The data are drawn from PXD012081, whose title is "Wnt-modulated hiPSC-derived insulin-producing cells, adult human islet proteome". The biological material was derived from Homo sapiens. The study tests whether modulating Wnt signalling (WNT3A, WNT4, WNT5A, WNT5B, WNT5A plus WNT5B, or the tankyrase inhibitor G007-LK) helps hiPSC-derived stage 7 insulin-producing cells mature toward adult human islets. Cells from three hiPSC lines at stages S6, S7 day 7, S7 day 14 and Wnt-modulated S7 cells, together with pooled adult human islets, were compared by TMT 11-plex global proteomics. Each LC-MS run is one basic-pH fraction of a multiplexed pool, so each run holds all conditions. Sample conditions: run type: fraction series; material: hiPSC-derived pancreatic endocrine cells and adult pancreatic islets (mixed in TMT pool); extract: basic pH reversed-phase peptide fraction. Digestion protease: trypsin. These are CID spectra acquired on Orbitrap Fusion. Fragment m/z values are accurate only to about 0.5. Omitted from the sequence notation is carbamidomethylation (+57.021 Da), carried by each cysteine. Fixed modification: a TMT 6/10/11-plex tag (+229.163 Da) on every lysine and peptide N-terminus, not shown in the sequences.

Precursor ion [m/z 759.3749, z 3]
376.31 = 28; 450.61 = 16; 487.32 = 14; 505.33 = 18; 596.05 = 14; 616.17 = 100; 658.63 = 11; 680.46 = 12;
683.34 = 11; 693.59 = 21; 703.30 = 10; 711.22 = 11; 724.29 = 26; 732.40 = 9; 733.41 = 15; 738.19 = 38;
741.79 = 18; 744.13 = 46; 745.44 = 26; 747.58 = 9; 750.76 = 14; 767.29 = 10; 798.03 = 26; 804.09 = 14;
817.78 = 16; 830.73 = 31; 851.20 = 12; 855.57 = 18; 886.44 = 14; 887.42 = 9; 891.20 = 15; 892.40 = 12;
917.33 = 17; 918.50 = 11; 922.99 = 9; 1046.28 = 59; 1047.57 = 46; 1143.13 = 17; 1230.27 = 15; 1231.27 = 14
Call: DMNLTLEPEIM(+15.99)PAATDNR
P(correct): 90%
Other possibilities: none found
Chemical formula: C92[13C]4H159N24[15N]O34S2
Calculated mass: 2275.1027 Da
Intensity explained: 43%
Interpreted peaks:
* 616.17 = y11^2
* 680.46 = y12^2
* 693.59 = b10^2
* 703.30 = b4
* 744.13 = y7
* 804.09 = b5
* 851.20 = b13^2
* 886.44 = b14^2
* 891.20 = y8
* 917.33 = b6
* 918.50 = b6 13C
* 1046.28 = b7
* 1230.27 = y11
* 1231.27 = y11 13C